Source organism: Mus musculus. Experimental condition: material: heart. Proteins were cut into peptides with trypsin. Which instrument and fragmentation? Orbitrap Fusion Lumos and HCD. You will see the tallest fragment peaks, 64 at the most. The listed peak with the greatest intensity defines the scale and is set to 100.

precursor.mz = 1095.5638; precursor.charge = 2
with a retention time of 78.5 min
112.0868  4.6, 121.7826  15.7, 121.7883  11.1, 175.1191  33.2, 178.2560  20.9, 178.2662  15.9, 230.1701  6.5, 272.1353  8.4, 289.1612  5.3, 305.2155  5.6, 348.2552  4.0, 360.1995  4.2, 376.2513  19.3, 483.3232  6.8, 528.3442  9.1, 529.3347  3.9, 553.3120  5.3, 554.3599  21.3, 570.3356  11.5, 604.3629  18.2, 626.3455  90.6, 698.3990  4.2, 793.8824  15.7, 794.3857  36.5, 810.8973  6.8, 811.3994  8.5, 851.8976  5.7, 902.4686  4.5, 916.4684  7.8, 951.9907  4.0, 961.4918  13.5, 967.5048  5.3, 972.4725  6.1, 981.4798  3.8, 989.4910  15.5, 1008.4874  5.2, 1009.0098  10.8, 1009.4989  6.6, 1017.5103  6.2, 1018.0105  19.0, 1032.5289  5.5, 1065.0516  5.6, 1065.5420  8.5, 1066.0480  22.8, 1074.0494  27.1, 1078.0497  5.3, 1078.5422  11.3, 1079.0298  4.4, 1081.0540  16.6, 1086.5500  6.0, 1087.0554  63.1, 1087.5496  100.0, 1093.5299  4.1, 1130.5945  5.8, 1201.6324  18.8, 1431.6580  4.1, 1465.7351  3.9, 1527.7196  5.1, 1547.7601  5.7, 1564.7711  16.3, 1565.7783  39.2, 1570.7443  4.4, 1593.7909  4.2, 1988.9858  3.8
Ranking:
1. [TMTpro]-ALDFSEAPSFTQPLANR + a sodium ion in place of a proton (+21.982 Da) (site open): 90%
Source protein: Myosin-binding protein C, cardiac-type (Mybpc3, O70468)
Neutral mass: 2189.113 Da
Assignments: 175.1191: y1, 289.1612: y2, 360.1995: y3, 570.3356: y5, 698.3990: y6, 1130.5945: y10, 1201.6324: y11, 1564.7711: y14, 376.2513: b1, 626.3455: b3, 989.4910: b6, 272.1353: y2-NH3, 553.3120: y5-NH3, 1547.7601: y14-NH3, 348.2552: a1, 961.4918: a6, 1086.5500: parent-H2O++, 1087.0554: parent-NH3++, 112.0868: imm. R-NH3, 305.2155: intact tag, 1087.5496: parent-NH3++ M+1